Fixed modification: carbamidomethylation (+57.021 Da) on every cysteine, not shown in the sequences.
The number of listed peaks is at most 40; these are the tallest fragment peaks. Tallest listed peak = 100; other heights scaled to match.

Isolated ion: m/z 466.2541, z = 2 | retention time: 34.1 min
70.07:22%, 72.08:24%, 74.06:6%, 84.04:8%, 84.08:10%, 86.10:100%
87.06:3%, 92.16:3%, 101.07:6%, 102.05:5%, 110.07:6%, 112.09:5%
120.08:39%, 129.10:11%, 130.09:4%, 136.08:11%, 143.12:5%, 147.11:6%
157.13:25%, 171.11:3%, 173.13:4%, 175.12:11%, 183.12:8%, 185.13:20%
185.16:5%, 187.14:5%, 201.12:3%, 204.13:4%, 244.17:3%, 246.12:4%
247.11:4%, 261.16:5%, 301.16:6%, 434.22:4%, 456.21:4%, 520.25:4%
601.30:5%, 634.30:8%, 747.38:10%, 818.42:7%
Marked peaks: y1 (147.11), y2 (204.13), y3 (261.16), y5 (520.25), y6 (634.30), y7 (747.38), y8 (818.42), b2 (185.13), y1-H2O (129.10), y1-NH3 (130.09), a2 (157.13), imm. V (72.08), imm. K-NH3 (84.08), imm. L/I (86.10), imm. N (87.06)
Match: LALNCVGGK (confident, 99%)
Calculated monoisotopic mass: 930.4957 Da
Mass error: -2.2 ppm
Explained intensity: 57%
Bonds covered: 7 of 8
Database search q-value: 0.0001
Taxon: Mus musculus
Observed mass: 930.494 Da
Order not fixed by the main ion series: C5-V6

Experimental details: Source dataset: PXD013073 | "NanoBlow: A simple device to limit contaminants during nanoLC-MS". Sample origin: Mus musculus. Sample details: material: brain tryptic digest; dose: 100 ng peptide injected. The peptides result from digestion with trypsin. Instrument: Q Exactive, HCD.